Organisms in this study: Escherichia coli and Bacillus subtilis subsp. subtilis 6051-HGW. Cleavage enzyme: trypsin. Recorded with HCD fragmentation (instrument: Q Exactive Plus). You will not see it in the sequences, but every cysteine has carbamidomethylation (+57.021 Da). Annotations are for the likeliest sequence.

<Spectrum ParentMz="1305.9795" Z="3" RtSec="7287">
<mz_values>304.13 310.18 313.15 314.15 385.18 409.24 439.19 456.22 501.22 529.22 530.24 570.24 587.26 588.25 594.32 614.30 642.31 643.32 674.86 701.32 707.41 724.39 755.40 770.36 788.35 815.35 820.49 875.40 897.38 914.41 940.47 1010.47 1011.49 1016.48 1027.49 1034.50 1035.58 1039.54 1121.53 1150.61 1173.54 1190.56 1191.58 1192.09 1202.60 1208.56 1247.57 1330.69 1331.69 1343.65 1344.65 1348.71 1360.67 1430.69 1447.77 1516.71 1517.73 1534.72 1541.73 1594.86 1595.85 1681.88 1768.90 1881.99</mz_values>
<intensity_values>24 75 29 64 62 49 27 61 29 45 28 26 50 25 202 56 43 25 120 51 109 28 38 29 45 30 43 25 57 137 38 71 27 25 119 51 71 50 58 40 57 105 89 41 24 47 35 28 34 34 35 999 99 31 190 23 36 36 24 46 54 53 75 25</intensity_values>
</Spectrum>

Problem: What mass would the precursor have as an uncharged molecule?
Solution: It is 3914.917 Da, since (m/z − 1.00728) × 3 gives that value.

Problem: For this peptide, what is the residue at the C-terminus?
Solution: Lysine (K).

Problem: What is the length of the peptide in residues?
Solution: A total of 38 residues.

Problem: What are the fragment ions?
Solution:
310.18: y2 +YK
409.24: y3 +V
594.32: y5 +GQ
707.41: y6 +I
820.49: y7 +I
1035.58: y9 +SQ
1150.61: y10 +D
1348.71: y12 +PT
674.86: y12++
1447.77: y13 +V
724.39: y13++
1594.86: y14 +F
1681.88: y15 +S
1768.90: y16 +S
1881.99: y17 +L
314.15: b3 +NQA
385.18: b4 +A
456.22: b5 +A
587.26: b6 +M
815.35: b9 +GGN
914.41: b10 +V
1027.49: b11 +I
1190.56: b12 +Y
1247.57: b13 +G
1360.67: b14 +I
1534.72: b16 +SS
1330.69: y12-H2O
1331.69: y12-NH3
439.19: b5-NH3
570.24: b6-NH3
897.38: b10-NH3
1010.47: b11-NH3
1173.54: b12-NH3
1343.65: b14-NH3
1430.69: b15-NH3
1516.71: b16-H2O
313.15: internal PSQ
529.22: internal PTDSQ
614.30: internal PSQGML
642.31: internal PTDSQI
1344.65: b14-NH3 M+1
1517.73: b16-H2O M+1
1595.85: y14 M+1

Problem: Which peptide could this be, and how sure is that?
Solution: NQAAAMGGNVIYGISSPSQGMLSSFVPTDSQIIGQVYK (confidence 0.99)

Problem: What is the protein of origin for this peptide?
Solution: Uncharacterized protein YjeI (yjeI, P0AF70, Escherichia coli), residues 77 to 114.

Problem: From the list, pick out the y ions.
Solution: y2, y3, y5, y6, y7, y9, y10, y12, y13, y14, y15, y16 and y17.